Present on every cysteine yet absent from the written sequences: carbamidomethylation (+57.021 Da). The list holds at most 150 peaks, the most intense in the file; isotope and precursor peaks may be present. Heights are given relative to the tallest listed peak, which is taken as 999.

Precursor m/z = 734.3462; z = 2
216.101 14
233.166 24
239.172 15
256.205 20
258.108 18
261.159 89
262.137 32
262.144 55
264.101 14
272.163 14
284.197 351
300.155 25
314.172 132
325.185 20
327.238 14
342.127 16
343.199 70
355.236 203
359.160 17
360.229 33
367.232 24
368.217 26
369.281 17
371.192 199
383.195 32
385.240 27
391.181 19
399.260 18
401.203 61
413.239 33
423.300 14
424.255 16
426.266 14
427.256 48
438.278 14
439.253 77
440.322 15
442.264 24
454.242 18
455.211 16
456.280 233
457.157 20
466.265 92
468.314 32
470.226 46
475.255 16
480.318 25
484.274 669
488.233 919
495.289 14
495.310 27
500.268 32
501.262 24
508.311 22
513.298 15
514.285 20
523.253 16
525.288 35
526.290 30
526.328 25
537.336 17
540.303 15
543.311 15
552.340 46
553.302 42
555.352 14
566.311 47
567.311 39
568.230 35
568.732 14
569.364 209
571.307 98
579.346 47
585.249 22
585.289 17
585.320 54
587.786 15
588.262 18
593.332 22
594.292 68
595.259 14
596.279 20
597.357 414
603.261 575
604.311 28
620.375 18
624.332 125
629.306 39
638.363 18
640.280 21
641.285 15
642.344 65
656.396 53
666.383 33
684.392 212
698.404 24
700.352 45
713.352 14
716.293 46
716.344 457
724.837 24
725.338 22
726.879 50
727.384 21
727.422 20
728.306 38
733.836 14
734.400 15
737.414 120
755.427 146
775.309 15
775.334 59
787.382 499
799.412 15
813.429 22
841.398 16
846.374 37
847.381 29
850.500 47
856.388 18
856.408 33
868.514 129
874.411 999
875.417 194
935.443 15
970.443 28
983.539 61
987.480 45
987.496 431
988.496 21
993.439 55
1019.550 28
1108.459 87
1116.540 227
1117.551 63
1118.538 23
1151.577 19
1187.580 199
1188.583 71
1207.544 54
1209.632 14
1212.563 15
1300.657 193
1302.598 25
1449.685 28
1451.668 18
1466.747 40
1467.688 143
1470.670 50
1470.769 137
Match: FLVDFANEHGATF (0.60); none of these (0.40)
Precursor neutral mass: 1466.678 Da
Peak identities:
775.334 y7
846.374 y8
993.439 y9
1108.459 y10
1207.544 y11
261.159 b2
360.229 b3
475.255 b4
1302.598 b12
595.259 y11-H2O++
604.311 b5-H2O
233.166 a2
1467.688 parent
847.381 y8 13C

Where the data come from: The material is from Akkermansia muciniphila ATCC BAA-835. Sample conditions: strain: ATCC BAA-835; treatment: monoculture; medium: BHI base medium; material: cell pellet; time: 24 h. Digest: trypsin. The spectra were recorded on timsTOF Pro.